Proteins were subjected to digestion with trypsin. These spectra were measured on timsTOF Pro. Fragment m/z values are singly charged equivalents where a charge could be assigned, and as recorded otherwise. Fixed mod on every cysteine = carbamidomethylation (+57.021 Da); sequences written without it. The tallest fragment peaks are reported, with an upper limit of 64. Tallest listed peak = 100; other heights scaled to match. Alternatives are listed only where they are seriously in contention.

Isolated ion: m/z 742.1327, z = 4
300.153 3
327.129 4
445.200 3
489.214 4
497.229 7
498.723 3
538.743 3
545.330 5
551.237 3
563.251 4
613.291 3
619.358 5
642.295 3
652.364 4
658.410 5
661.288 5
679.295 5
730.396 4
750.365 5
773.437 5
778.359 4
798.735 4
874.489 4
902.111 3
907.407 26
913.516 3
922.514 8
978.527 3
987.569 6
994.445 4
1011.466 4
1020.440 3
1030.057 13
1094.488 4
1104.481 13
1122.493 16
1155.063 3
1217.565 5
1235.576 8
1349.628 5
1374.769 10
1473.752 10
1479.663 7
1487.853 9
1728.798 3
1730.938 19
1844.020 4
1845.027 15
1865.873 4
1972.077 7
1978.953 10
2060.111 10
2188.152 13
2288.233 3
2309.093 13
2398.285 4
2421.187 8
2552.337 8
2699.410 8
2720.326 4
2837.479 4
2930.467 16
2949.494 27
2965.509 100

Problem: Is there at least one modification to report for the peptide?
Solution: Modifications to report: none.

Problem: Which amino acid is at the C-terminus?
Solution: K (lysine).

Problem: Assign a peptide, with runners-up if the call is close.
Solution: EHFHQVESQLNELHHLLTDILADVK - 99%

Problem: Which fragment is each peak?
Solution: 300.153 int(LAD), 445.200 b7-H2O 2+, 489.214 b8-NH3 2+, 545.330 y5, 551.237 b4, 619.358 y11 2+, 658.410 y6, 661.288 b5-H2O, 679.295 b5, 750.365 a6, 773.437 y7, 778.359 b6, 874.489 y8, 907.407 b7, 913.516 y16-H2O 2+, 922.514 y16 2+, 987.569 y9, 994.445 b8, 1030.057 y18 2+, 1104.481 b9-H2O, 1122.493 b9, 1217.565 b10-H2O, 1235.576 b10, 1349.628 b11, 1374.769 y12, 1487.853 y13, 1728.798 b14, 1730.938 y15, 1844.020 y16, 1865.873 b15, 1972.077 y17, 1978.953 b16, 2188.152 y19, 2421.187 b20, 2552.337 y22, 2699.410 y23, 2720.326 b23, 2965.509 p

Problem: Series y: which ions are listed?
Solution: y5, y6, y7, y8, y9, y11, y12, y13, y15, y16, y17, y18, y19, y22 and y23.

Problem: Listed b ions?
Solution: b4, b5, b6, b7, b8, b9, b10, b11, b14, b15, b16, b20 and b23.